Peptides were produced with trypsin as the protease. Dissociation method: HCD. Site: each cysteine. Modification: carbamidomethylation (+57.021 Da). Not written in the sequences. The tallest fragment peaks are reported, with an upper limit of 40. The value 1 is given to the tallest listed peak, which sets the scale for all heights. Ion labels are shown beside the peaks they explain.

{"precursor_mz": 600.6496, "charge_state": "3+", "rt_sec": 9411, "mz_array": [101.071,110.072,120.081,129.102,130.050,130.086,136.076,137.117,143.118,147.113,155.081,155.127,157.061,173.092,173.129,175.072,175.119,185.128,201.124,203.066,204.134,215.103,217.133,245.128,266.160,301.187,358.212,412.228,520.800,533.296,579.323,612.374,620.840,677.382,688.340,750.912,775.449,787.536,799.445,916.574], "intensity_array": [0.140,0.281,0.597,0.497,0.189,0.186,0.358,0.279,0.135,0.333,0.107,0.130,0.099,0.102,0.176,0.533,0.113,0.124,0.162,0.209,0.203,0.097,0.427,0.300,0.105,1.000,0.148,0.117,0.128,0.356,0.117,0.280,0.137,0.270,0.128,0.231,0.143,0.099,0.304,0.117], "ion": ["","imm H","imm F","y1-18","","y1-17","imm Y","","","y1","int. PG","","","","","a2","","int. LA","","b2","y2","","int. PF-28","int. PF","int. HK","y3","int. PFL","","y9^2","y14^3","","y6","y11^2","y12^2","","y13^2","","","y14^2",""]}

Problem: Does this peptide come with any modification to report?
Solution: No modification to report.

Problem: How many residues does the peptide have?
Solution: 16 residues.

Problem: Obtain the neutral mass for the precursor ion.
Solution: 1798.927 Da, obtained as 3 × (m/z − 1.00728).

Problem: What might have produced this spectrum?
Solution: DSPFLAEHKYPTLPGK (99%)